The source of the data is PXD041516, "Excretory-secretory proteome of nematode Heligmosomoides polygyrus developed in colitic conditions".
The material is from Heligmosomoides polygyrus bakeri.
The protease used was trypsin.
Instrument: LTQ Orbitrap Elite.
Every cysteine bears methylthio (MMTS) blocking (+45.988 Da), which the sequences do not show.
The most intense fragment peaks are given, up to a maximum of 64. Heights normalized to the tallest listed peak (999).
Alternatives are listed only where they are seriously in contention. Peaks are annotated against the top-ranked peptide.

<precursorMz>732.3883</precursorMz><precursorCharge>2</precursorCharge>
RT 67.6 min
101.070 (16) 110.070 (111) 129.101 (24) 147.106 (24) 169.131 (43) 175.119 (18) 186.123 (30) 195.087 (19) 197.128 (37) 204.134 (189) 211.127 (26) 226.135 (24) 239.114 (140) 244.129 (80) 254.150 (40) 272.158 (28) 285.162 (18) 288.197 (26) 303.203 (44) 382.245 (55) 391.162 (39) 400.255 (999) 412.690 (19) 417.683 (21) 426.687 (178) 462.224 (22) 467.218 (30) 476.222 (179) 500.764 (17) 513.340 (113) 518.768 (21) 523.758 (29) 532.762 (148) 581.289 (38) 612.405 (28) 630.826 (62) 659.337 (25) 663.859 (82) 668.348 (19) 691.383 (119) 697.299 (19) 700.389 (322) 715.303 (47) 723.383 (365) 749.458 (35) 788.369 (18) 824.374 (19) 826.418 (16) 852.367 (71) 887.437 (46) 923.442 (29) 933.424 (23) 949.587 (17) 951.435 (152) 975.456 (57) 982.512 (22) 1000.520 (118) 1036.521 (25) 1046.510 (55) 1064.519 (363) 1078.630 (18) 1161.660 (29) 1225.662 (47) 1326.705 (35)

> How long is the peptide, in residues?
Residue count: 13.

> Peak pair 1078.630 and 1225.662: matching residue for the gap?
The residue mass of methionine (M) with oxidation is 147.035, which matches the gap of 147.032.

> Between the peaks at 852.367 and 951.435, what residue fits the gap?
The residue mass of valine (V) is 99.068, which matches the gap of 99.068.

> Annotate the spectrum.
y(2) +GK at 204.134; y(3) +V at 303.203; y(4) +P at 400.255; y(5) +I at 513.340; y(6) +V at 612.405; y(9) +SLH at 949.587; y(10) +E at 1078.630; y(11) +M(ox) at 1225.662; y(12) +T at 1326.705; y(12)^2+ at 663.859; b(2) +HT at 239.114; b(6) at 715.303; b(7) +H at 852.367; b(7)^2+ at 426.687; b(8) +V at 951.435; b(8)^2+ at 476.222; b(9) +I at 1064.519; b(9)^2+ at 532.762; b(10)^2+ +P at 581.289; b(11)^2+ +V at 630.826; b(12)^2+ +G at 659.337; y(1)-H2O at 129.101; y(2)-H2O at 186.123; y(4)-H2O at 382.245; y(11)-CH4SO at 1161.660; b(6)-H2O at 697.299; b(7)-CH4SO at 788.369; b(7)-H2O^2+ at 417.683; b(8)-CH4SO at 887.437; b(8)-H2O at 933.424; b(8)-H2O^2+ at 467.218; b(9)-CH4SO at 1000.520; b(9)-H2O at 1046.510; b(9)-H2O^2+ at 523.758; a(7) at 824.374; a(8) at 923.442; a(9) at 1036.521; prec-CH4SO^2+ at 700.389; prec-H2O^2+ at 723.383; int. PV at 197.128; int. PVG at 254.150; immonium H at 110.070

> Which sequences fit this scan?
HTM(ox)ESLHVIPVGK
Assignment confidence: 99%

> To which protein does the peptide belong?
GLOBIN domain-containing protein (HPBE_LOCUS26522, A0A183GV03), residues 27 to 39 (not unique: other genes encoding it, 1).

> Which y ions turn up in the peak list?
y2, y3, y4, y5, y6, y9, y10, y11 and y12.

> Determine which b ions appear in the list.
b2, b6, b7, b8, b9, b10, b11 and b12.

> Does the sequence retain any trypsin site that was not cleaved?
Missed cleavages: none.